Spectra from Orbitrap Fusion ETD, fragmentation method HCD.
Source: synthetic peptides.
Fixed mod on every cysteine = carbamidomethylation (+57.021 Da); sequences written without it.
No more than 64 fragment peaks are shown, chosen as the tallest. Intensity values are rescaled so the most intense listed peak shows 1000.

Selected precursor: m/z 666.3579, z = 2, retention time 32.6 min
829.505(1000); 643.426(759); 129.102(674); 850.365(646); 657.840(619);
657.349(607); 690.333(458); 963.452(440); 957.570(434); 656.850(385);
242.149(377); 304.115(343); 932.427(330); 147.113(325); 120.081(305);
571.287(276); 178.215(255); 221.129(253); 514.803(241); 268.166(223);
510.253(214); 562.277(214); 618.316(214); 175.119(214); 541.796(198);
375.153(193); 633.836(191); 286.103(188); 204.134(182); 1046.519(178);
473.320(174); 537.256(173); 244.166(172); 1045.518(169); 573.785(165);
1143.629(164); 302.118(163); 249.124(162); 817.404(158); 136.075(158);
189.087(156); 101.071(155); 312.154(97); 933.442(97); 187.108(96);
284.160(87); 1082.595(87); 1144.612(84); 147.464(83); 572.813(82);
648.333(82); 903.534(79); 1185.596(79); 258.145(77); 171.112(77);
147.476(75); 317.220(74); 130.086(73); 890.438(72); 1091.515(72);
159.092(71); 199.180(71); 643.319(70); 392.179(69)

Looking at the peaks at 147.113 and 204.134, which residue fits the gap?
Subtraction gives 57.021, which matches the residue mass of glycine (G) (57.021).

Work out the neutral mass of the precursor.
1330.701 Da; that is (m/z − 1.00728) times 2.

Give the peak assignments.
147.113: y1, 204.134: y2, 317.220: y3, 473.320: y4, 643.426: y6, 829.505: y7, 957.570: y8, 514.803: y9++, 1143.629: y10, 189.087: b2, 304.115: b3, 375.153: b4, 1185.596: b11, 129.102: y1-H2O, 130.086: y1-NH3, 187.108: y2-NH3, 286.103: b3-H2O, 657.349: prec-H2O++, 657.840: prec-NH3++, 101.071: imm(Q), 159.092: imm(W)

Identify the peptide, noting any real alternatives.
STDAQWGIRLGK
Confidence: very high, 99%

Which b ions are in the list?
b2, b3, b4 and b11.

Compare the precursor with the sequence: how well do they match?
Expected m/z 666.3570; deviation +1.4 ppm.

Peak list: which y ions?
y1, y2, y3, y4, y6, y7, y8, y9 and y10.